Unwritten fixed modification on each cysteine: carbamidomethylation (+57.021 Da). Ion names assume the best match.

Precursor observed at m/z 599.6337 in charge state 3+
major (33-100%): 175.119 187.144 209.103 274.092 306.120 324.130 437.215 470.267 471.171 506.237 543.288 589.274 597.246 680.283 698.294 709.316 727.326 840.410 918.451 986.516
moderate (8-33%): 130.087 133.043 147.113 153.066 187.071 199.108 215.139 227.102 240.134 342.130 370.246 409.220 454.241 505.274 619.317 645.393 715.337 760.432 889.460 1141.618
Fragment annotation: 147.113 y1+; 645.393 y5+; 889.460 y7+; 986.516 y8+; 209.103 b2+; 324.130 b3+; 437.215 b4+; 597.246 b5+; 698.294 b6+; 130.087 y1-NH3+; 370.246 y3-H2O+; 306.120 b3-H2O+; 680.283 b6-H2O+; 409.220 a4+; 187.071 int AD; 187.144 int TL-CO; 199.108 int PE-CO; 215.139 int TL; 227.102 int PE; 342.130 int PED; 471.171 int PEDE; 727.326 int PEDEKQ; 133.043 imm C(cam)
Putative IDs:
#1 HADICTLPEDEKQIK [99%]
Monoisotopic mass: 1795.8774 Da | Precursor mass error: +1.0 ppm | Matched intensity: 63% | Bonds covered: 9 of 14 | From protein: Albumin (ALB, P35747) | Species: Equus caballus | Observed mass: 1795.879 Da | Stretches of unproven order: H1-A2, E9-D10, E11-I14

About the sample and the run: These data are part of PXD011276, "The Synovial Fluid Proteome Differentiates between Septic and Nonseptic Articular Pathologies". Sample origin: Equus caballus. Recorded for this sample: material: synovial fluid; health: osteochondrosis; extract: ProteoMiner low-abundance protein enrichment, on-bead tryptic digest. The protease here was trypsin. The experiment used Q Exactive as its mass spectrometer.